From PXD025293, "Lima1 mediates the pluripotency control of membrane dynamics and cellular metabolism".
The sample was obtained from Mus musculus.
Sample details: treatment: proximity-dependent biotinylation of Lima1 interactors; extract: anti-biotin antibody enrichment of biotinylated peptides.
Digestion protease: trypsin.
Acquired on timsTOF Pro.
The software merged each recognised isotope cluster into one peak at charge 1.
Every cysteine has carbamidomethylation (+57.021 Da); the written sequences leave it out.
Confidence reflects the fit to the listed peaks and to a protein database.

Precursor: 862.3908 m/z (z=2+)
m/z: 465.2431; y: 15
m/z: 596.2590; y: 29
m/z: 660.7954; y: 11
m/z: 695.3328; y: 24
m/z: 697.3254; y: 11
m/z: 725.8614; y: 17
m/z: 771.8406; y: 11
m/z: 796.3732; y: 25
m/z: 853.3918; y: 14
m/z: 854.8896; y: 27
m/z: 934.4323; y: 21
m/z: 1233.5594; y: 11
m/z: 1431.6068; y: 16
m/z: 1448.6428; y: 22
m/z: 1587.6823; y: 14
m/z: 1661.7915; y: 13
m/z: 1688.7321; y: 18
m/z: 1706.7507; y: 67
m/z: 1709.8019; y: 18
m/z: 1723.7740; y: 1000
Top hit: FQQSNWHTVGCGFR - 90%
Molecular formula: C76H106N24O21S; Theoretical neutral mass: 1722.7685 Da; Precursor error: -0.8 ppm; Share of listed intensity explained: 82%; Cleavages seen: 6 of 13; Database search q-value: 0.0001; Source protein: Methionine adenosyltransferase 2 subunit beta (Mat2b, Q99LB6); Position in protein: 48-61; Protein's organism: Mus musculus; Neutral mass: 1722.767 Da; Termini: one end was not made by the enzyme
Assignments:
596.26  y5
660.80  y11^2+
695.33  y6
796.37  y7
1233.56  y10
1431.61  y12-NH3
1448.64  y12
1723.77  p